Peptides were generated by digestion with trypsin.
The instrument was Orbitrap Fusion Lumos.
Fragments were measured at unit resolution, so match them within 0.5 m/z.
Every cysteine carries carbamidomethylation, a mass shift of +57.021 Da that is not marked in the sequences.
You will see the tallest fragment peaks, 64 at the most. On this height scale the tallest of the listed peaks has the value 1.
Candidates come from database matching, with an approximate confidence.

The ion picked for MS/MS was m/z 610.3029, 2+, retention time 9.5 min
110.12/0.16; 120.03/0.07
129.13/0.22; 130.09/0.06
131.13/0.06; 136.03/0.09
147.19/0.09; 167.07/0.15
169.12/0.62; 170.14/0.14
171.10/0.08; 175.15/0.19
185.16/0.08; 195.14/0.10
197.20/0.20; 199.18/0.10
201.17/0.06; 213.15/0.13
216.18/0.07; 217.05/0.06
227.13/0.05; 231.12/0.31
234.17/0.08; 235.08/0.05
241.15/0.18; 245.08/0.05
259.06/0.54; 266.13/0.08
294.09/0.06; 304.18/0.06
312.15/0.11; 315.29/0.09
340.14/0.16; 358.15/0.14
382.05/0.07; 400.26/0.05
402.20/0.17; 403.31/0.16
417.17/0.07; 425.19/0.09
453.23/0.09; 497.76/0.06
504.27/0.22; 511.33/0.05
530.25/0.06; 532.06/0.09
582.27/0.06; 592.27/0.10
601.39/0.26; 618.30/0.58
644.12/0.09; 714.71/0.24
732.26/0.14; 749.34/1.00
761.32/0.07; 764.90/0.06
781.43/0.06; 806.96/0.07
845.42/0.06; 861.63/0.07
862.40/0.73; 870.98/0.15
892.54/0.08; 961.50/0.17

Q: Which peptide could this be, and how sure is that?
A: EEVLMNSLER (0.99)

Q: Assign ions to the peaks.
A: 749.34 is y6; 862.40 is y7; 618.30 is y5; 259.06 is b2; 231.12 is a2; 601.39 is prec-H2O++; 504.27 is y4; 175.15 is y1; 241.15 is b2-H2O; 961.50 is y8; 340.14 is b3-H2O; 358.15 is b3; 453.23 is b4-H2O; 417.17 is y3; 845.42 is y7-NH3; 304.18 is y2; 400.26 is y3-NH3

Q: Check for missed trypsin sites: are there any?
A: Count: 0.